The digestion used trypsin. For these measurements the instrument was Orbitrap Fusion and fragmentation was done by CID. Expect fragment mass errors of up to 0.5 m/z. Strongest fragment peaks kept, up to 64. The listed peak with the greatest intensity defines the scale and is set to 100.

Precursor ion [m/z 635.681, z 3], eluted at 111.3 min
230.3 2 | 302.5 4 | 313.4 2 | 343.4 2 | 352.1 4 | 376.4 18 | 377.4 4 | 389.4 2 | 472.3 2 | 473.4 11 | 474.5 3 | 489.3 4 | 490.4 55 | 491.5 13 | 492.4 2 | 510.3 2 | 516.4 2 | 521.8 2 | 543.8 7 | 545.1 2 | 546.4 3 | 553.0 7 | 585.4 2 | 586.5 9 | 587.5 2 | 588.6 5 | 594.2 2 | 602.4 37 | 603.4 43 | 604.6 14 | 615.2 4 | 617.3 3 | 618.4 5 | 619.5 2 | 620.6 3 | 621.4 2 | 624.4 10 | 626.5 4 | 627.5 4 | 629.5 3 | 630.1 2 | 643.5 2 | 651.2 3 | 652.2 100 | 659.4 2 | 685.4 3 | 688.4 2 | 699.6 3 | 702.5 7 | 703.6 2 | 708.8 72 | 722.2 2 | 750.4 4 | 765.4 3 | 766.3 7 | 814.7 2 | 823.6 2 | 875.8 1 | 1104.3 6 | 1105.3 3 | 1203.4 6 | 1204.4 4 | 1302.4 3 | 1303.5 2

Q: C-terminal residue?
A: Lysine, written K.

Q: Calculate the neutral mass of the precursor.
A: Subtract 1.00728 from the m/z and multiply the result by 3: 1904.021 Da.

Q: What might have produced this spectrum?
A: {"IFQANNDATEVVLNK[TMT6plex]": "99%"}

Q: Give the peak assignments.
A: 652.2 is b12++, 708.8 is b13++, 490.4 is y2, 603.4 is y3, 602.4 is b11++, 376.4 is y1, 491.5 is y2 13C, 473.4 is y2-NH3, 586.5 is y3-NH3, 702.5 is y4, 377.4 is y1 13C, 765.4 is b14++, 474.5 is y2-NH3 13C, 516.4 is y7++, 688.4 is b6, 587.5 is y3-NH3 13C, 703.6 is y4 13C

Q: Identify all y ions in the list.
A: y1, y2, y3, y4 and y7.

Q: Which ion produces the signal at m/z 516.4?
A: At m/z 516.4: y7++, corresponding to the last 7 residues (TEVVLNK), charge 2+.

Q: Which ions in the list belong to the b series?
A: b6, b11, b12, b13 and b14.